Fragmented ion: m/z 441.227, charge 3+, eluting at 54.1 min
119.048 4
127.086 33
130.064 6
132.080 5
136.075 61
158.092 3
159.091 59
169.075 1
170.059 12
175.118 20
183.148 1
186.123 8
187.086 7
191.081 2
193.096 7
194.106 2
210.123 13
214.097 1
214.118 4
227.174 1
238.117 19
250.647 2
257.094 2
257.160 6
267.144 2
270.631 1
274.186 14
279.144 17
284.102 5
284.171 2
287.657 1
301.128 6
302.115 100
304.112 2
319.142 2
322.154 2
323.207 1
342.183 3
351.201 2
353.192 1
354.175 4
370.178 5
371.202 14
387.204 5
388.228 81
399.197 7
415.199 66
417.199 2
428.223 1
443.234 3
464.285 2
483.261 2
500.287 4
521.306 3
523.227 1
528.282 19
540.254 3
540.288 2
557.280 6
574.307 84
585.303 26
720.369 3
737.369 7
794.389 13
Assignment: (+57.02)-PM(+15.99)ILGYWNVR
Probability correct: 80%
Next best: (+57.02)-P(+15.99)MILGYWNVR (confidence 5%)
Localization is not certain.
Taxon: Mus musculus
Assigned peaks (top candidate): 175.118 = y1; 274.186 = y2; 388.228 = y3; 574.307 = y4; 287.657 = y4++; 737.369 = y5; 794.389 = y6; 302.115 = b2; 415.199 = b3; 528.282 = b4; 585.303 = b5; 158.092 = y1-NH3; 257.160 = y2-NH3; 371.202 = y3-NH3; 557.280 = y4-NH3; 279.144 = y4-NH3++; 238.117 = b2-CH4SO; 284.102 = b2-H2O; 351.201 = b3-CH4SO; 464.285 = b4-CH4SO; 521.306 = b5-CH4SO; 127.086 = a1; 387.204 = a3; 500.287 = a4; 186.123 = internal-NV-CO; 214.118 = internal-NV; 227.174 = internal-IL; 301.128 = internal-WN; 136.075 = imm. Y; 159.091 = imm. W

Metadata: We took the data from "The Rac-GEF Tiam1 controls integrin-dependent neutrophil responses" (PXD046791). The sample was sourced from Mus musculus. Sample conditions: material: neutrophils; treatment: fMLP; bait GST-Rac1-G15A; extract: GST-Rac1-G15A pull-down, high-pH reversed-phase fractions. Enzyme: trypsin. Instrument: Orbitrap Fusion Lumos, HCD.